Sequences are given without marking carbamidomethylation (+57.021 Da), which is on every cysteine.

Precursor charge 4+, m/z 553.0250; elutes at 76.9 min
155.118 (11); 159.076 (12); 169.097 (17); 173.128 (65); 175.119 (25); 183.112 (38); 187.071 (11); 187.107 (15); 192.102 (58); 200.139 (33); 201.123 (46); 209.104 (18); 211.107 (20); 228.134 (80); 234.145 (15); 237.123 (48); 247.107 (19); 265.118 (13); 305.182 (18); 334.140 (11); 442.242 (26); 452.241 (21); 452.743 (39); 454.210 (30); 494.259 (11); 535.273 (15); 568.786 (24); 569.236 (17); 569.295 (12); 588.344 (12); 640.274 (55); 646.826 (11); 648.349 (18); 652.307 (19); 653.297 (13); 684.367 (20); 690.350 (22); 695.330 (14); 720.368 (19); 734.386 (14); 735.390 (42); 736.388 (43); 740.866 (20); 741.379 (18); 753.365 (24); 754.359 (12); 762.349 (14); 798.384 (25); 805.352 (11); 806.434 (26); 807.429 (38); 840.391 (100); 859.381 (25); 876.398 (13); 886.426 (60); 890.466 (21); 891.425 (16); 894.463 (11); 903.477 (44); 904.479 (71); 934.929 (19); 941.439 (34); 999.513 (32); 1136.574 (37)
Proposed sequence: INISGEDTSGVHISDLEHASK (prob. 0.99)
Molecular formula: C92H149N27O36; Theoretical neutral mass: 2208.0659 Da; Error: +2.3 ppm; Explained intensity: 29%; Bond coverage: 14 of 20; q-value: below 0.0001; Source protein: AMP deaminase 2 (MEDL_34808, A0A8S3SWV5); Location: 193-213; Protein's organism: Mytilus edulis
Fragment matches: b_2 (228.134), y_8 (886.426), y_10 (1136.574), a_2 (200.139), y_9 (999.513), y_4 (442.242), y_15^2 (798.384), y_10^2 (568.786), y_13^2 (690.350), b_2-NH3 (211.107), y_14^2 (740.866), y_6 (684.367), y_18^2 (934.929), y_3 (305.182), y_17^2 (891.425), y_2 (234.145), b_15-H2O^2 (754.359), y_12^2 (646.826), y_14^3 (494.259)

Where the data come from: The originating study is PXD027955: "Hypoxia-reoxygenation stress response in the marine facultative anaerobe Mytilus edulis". The sample was obtained from Mytilus edulis. Recorded for this sample: material: digestive gland mitochondria; extract: phosphoprotein enrichment; treatment: hypoxia-reoxygenation (10 min anoxia, 15 min reoxygenation). Enzymatic digestion was performed using trypsin. Instrument | Q Exactive.